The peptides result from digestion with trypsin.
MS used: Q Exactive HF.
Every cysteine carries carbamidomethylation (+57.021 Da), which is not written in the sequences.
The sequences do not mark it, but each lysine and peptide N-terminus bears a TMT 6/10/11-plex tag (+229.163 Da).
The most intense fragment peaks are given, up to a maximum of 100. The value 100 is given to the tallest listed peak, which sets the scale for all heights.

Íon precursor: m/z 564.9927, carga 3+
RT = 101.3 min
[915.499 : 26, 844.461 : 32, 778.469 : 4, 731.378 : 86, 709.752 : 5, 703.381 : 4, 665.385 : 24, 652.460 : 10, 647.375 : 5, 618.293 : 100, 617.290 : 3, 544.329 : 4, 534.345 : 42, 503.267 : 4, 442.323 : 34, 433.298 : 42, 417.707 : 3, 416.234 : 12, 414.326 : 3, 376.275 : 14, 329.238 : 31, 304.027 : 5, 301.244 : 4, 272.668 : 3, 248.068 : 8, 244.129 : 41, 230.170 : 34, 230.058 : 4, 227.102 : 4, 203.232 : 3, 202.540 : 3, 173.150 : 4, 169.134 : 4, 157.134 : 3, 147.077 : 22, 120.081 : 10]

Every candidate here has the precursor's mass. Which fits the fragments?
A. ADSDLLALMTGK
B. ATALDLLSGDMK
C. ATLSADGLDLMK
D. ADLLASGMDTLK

It's A: ADSDLLALMTGK.

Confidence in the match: secure
Fragment assignments: intact tag at 230.170, y(1) at 376.275, b(2) at 416.234, y(2) at 433.298, b(3) at 503.267, y(3) at 534.345, b(4) at 618.293, y(4)-H2O at 647.375, y(4) at 665.385, a(5) at 703.381, b(5) at 731.378, y(5) at 778.469, b(6) at 844.461, b(7) at 915.499